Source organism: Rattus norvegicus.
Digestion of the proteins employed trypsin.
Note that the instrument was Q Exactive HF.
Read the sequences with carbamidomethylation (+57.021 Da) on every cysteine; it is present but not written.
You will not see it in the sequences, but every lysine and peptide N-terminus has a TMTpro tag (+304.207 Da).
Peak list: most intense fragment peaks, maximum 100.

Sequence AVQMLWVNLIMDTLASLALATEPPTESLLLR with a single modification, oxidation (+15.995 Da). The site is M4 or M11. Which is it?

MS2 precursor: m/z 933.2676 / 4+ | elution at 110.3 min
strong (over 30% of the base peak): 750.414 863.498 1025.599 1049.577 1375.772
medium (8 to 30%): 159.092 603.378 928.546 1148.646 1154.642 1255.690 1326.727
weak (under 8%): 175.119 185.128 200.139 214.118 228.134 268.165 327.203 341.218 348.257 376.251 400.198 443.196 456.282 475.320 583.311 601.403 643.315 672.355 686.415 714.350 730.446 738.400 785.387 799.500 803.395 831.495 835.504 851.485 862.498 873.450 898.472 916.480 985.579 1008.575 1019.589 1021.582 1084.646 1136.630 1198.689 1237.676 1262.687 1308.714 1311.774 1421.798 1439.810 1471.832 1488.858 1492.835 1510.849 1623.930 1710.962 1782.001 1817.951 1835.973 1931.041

Fits M4, not M11: b4 at 750.414, b5 at 863.498 and b9 at 1375.772. Localized to M4: AVQM[+15.9949]LWVNLIMDTLASLALATEPPTESLLLR.

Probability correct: 0.99
Interpreted peaks: 159.092: imm(W) | 175.119: y1 | 185.128: int(LA) | 200.139: int(VQ-CO) | 214.118: int(VN) | 228.134: int(VQ) | 327.203: int(VNL) | 341.218: int(NLI) | 348.257: a1 | 376.251: b1 | 400.198: int(WVN) | 475.320: b2 | 601.403: y5 | 603.378: b3 | 686.415: b4-CH4SO | 730.446: y6 | 750.414: b4 | 799.500: b5-CH4SO | 831.495: y7 | 835.504: a5 | 863.498: b5 | 928.546: y8 | 985.579: b6-CH4SO | 1008.575: y9-NH3 | 1021.582: a6 | 1025.599: y9 | 1049.577: b6 | 1084.646: b7-CH4SO | 1136.630: y10-H2O | 1148.646: b7 | 1154.642: y10 | 1198.689: b8-CH4SO | 1237.676: y11-H2O | 1255.690: y11 | 1262.687: b8 | 1308.714: y12-H2O | 1311.774: b9-CH4SO | 1326.727: y12 | 1375.772: b9 | 1421.798: y13-H2O | 1439.810: y13 | 1471.832: b10-NH3 | 1488.858: b10 | 1492.835: y14-H2O | 1510.849: y14 | 1623.930: y15 | 1710.962: y16 | 1782.001: y17 | 1817.951: b13-H2O | 1835.973: b13 | 1931.041: b14-H2O